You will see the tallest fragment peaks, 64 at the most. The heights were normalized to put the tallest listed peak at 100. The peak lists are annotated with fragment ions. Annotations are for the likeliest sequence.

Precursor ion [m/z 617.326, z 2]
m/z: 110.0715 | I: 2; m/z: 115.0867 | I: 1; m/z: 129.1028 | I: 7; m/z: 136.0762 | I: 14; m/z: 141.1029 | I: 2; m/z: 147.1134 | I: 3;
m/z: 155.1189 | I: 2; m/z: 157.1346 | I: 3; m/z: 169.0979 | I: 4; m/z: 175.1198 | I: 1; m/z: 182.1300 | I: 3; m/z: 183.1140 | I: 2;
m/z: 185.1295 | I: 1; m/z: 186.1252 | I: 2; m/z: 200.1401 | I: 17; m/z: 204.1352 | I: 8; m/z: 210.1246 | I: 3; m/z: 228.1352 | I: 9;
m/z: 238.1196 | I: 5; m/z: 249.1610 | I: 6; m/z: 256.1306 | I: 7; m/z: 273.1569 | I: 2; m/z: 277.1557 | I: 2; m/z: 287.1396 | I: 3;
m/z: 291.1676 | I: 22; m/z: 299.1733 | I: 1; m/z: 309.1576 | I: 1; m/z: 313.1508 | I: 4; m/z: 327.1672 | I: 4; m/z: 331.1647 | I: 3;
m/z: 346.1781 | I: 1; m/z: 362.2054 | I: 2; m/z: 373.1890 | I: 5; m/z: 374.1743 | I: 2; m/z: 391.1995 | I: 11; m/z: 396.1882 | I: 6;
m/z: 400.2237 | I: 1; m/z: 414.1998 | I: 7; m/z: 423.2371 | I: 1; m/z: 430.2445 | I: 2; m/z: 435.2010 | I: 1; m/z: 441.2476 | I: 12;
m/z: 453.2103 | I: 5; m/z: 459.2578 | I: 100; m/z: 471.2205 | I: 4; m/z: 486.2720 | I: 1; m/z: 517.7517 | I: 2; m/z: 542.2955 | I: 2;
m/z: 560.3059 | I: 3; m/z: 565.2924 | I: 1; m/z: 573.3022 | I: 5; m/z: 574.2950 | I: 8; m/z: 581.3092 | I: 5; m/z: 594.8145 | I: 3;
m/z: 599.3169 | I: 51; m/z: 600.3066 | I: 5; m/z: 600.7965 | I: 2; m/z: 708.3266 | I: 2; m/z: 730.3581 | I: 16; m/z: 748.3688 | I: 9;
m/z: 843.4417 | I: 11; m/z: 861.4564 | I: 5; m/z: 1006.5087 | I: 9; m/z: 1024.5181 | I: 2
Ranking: not identified

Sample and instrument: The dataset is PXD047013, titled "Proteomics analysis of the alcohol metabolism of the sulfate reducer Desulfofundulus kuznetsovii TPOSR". Taxon: Desulfofundulus sp. TPOSR. Digestion was done with trypsin. The measurements used Orbitrap Exploris 480 as the mass spectrometer and HCD for fragmentation.